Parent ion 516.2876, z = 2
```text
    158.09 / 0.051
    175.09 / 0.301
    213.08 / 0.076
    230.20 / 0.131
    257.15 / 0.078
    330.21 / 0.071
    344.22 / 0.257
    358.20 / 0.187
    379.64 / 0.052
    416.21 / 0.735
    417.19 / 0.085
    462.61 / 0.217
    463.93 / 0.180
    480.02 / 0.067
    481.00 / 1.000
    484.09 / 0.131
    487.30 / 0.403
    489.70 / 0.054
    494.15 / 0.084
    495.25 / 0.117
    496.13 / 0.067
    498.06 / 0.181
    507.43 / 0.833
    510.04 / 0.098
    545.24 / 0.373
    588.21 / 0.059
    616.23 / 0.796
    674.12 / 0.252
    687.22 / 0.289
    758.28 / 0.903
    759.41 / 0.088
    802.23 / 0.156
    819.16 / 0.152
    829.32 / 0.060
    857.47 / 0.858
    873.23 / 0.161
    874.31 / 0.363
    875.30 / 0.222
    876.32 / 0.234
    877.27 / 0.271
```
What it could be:
#1 [TMT6plex]-QEEAAVR (confidence 0.99)
Modified residues: a TMT 6/10/11-plex tag on the N-terminus; Molecular formula: C40[13C]4H75N12[15N]O15; Share of listed intensity explained: 58%; Cleavages seen: 6 of 6; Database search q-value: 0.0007; Source protein: Phostensin (Ppp1r18, Q8BQ30); Residues: 17-23; Precursor neutral mass: 1030.561 Da; Order not fixed by the main ion series: none
Fragment ions: 175.09 = y1; 416.21 = y4; 545.24 = y5; 358.20 = b1; 487.30 = b2; 616.23 = b3; 687.22 = b4; 758.28 = b5; 857.47 = b6; 158.09 = y1-NH3; 257.15 = y2-NH3; 330.21 = a1; 588.21 = a3; 829.32 = a6; 507.43 = parent-H2O++; 417.19 = y4 isotope; 759.41 = b5 isotope

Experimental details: Sample source (organism): Mus musculus. Proteolysis: trypsin. Fragmentation = CID. Low-resolution MS/MS; allow 0.5 m/z on fragment masses.